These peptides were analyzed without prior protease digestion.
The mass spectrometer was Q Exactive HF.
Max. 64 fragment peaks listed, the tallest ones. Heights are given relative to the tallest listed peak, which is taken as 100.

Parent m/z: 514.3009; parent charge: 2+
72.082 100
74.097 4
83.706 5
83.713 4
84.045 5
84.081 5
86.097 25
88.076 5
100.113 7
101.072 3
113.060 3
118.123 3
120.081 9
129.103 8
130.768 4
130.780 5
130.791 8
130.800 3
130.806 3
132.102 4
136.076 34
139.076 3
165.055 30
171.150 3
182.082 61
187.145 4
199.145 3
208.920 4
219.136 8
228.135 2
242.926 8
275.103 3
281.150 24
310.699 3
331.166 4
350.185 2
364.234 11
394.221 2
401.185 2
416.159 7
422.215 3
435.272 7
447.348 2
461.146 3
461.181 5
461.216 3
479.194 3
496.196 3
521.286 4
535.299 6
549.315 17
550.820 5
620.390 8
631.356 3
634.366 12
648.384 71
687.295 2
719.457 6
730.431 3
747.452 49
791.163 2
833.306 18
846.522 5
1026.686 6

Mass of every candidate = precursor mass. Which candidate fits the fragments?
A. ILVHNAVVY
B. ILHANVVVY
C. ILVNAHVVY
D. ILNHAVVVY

B, namely ILHANVVVY. Match counts for b and y ions: 5 for A, 8 for B, 5 for C and 6 for D.

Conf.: 0.99
Interpreted peaks: 182.082 (y1); 281.150 (y2); 364.234 (b3); 435.272 (b4); 549.315 (b5); 648.384 (b6); 747.452 (b7); 846.522 (b8); 631.356 (b6-NH3); 730.431 (b7-NH3); 620.390 (a6); 719.457 (a7); 171.150 (internal-VV-CO); 199.145 (internal-VV); 422.215 (internal-HANV); 72.082 (Imm-V); 86.097 (Imm-L/I); 136.076 (Imm-Y)